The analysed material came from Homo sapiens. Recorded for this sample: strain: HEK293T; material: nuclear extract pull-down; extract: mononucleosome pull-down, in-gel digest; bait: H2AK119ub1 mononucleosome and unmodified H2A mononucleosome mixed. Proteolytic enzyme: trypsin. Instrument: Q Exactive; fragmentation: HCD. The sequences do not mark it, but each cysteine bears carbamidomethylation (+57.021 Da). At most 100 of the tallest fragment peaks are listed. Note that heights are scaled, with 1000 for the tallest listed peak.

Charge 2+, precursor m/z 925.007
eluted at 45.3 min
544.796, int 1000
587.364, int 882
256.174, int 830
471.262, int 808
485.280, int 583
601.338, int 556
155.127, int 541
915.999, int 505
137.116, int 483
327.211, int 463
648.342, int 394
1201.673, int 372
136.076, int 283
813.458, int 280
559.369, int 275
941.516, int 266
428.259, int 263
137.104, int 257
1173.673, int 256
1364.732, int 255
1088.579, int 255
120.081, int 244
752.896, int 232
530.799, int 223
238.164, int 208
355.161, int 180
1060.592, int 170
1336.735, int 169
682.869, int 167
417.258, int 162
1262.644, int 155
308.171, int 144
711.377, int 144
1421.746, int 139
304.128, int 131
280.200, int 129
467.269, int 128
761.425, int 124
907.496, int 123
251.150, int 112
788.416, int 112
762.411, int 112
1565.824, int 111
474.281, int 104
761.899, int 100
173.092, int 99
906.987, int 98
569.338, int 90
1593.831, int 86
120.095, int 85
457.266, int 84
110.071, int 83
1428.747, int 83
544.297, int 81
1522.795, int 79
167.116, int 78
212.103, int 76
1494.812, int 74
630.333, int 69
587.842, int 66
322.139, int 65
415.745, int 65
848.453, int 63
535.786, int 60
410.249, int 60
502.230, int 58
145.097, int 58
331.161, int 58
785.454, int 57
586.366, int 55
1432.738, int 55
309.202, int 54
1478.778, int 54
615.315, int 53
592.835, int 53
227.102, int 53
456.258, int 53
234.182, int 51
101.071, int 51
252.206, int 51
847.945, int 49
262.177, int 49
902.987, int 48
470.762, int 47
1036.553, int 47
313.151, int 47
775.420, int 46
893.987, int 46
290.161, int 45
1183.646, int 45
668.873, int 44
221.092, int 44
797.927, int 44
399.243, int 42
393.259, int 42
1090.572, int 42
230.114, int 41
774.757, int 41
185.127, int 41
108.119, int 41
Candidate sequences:
- R[Label:13C(6)15N(4)]LHGLPEQFLYGTATK[Label:13C(6)15N(2)] | 99%
PTMs: a heavy SILAC label on R1 and a heavy SILAC label on K16
Elemental formula: C72[13C]12H131N17[15N]6O23
Intensity explained: 84%
Protein match: DNA topoisomerase 2-beta (TOP2B, Q02880)
Measured neutral mass: 1847.999 Da
Residues the ladder does not order: R1-L2, P6-E7
Peak annotations: y1 (155.13), y2 (256.17), y3 (327.21), y4 (428.26), y5 (485.28), y6 (648.34), y7 (761.43), y9 (1036.55), y11 (1262.64), b2 (280.20), b3 (417.26), b4 (474.28), b5 (587.36), b7 (813.46), b8 (941.52), b8 2+ (471.26), b9 (1088.58), b9 2+ (544.80), b10 (1201.67), b10 2+ (601.34), b11 (1364.73), b11 2+ (682.87), b12 (1421.75), b12 2+ (711.38), b13 (1522.80), b13 2+ (761.90), b14 (1593.83), b15 2+ (847.95), y1-H2O (137.12), y2-H2O (238.16), y3-H2O (309.20), y4-H2O (410.25), y5-H2O (467.27), y6-H2O (630.33), b9-H2O 2+ (535.79), b13-H2O 2+ (752.90), b14-H2O 2+ (788.42), a2 (252.21), a5 (559.37), a9 (1060.59), a10 (1173.67), a11 (1336.74), a13 (1494.81), parent-H2O 2+ (916.00), internal TA-CO (145.10), internal TA (173.09), internal GTA-H2O (212.10), internal YG (221.09), internal PE (227.10), internal GTA (230.11), internal LH (251.15), internal YGT-H2O (304.13), internal LHG (308.17), internal YGT (322.14), internal GTAT (331.16), internal PEQ (355.16), internal PEQF (502.23), internal PEQFL (615.32), Imm-Q (101.07), Imm-H (110.07), Imm-F (120.08), Imm-Y (136.08), b15 2+ isotope (848.45)